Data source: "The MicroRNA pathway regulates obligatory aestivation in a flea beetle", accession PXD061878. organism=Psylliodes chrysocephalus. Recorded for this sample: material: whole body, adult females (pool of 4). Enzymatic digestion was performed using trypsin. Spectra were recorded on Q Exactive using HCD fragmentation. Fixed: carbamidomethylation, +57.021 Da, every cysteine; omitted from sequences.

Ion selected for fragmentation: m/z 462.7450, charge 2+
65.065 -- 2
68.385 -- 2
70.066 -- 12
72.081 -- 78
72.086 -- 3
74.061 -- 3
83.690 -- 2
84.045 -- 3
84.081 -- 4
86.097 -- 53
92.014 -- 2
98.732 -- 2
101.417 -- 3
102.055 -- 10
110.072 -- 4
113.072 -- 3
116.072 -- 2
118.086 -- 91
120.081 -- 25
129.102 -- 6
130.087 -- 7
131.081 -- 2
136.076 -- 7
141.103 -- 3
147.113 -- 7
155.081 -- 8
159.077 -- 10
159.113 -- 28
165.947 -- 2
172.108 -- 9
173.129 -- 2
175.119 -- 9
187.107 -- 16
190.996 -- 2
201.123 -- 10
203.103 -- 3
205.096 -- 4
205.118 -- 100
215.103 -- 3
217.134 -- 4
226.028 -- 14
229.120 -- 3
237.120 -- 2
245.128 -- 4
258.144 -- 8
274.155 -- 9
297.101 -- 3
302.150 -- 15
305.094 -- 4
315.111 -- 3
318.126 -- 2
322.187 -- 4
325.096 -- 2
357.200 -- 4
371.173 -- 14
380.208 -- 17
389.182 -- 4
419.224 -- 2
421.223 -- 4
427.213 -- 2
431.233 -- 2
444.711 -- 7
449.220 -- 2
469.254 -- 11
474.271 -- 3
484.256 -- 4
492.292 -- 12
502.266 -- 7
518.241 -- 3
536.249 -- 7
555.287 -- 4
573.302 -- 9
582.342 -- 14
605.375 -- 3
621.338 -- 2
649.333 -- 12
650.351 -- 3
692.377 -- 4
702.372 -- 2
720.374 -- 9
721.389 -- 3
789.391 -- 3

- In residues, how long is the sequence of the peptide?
  Number of residues: 9.

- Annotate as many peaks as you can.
  118.09 y1
205.12 y2
245.13 b2
302.15 b3
449.22 b4
536.25 b5
649.33 b6
720.37 b7
187.11 y2-H2O
258.14 y3-H2O
518.24 b5-H2O
702.37 b7-H2O
789.39 b8-H2O
217.13 a2
274.16 a3
421.22 a4
621.34 a6
692.38 a7
131.08 internal AS-CO
155.08 internal PG
159.08 internal AS
173.13 internal SL-CO
201.12 internal SL
205.10 internal GF
389.18 internal PGFS
502.27 internal PGFSL
573.30 internal PGFSLA
70.07 imm P
72.08 imm V
86.10 imm L/I
120.08 imm F

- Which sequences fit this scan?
  FPGFSLASV, 99%

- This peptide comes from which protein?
  LanC-like protein 2 (PSYICH_LOCUS15583, A0A9P0DB29), residues 386 to 394.

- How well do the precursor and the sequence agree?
  The calculated m/z is 462.7449, so the error is +0.2 ppm.

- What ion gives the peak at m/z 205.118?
  The ion y2 accounts for m/z 205.118: the last 2 residues (SV), charge 1+.

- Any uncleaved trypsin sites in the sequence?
  Zero.